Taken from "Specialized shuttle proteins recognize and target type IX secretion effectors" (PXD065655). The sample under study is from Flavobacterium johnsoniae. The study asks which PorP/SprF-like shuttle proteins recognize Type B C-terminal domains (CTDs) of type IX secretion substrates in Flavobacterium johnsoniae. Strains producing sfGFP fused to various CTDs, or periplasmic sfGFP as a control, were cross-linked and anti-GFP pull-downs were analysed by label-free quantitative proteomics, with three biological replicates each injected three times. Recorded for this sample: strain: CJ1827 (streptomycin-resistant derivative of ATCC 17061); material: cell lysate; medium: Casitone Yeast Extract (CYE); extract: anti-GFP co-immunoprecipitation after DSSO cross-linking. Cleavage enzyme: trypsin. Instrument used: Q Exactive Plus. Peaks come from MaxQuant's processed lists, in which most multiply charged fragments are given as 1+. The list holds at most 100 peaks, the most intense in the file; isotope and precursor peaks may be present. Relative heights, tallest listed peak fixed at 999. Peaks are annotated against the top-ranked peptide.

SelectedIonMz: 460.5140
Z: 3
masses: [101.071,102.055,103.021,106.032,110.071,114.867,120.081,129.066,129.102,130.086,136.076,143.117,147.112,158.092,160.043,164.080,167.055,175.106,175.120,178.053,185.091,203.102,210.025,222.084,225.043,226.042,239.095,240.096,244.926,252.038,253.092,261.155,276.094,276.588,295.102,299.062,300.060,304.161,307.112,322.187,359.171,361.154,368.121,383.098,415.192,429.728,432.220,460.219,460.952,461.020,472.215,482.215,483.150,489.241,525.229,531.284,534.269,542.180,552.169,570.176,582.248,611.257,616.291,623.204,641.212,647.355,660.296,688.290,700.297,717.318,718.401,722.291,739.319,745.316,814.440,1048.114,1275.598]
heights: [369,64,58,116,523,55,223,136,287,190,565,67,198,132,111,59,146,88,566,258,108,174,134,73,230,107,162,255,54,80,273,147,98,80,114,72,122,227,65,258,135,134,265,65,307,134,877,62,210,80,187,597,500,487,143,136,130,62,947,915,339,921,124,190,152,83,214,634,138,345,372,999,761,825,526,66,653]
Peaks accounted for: 175.120 y1 +R; 322.187 y2 +F; 482.215 y3 +C(+57.02); 611.257 y4 +E; 739.319 y5 +Q; 253.092 b2 +HD; 368.121 b3 +D; 483.150 b4 +D; 570.176 b5 +S; 641.212 b6 +A; 158.092 y1-NH3; 722.291 y5-NH3; 361.154 y5-H2O^2+; 552.169 b5-H2O; 276.588 b5-H2O^2+; 623.204 b6-H2O; 542.180 a5; 101.071 immonium Q; 102.055 immonium E; 110.071 immonium H; 120.081 immonium F
Proposed peptide: HDDDSAQEC(+57.02)FR, 99%
Molecular formula: C54H78N18O23S
Calculated monoisotopic mass: 1378.5208 Da
Matched intensity: 43%
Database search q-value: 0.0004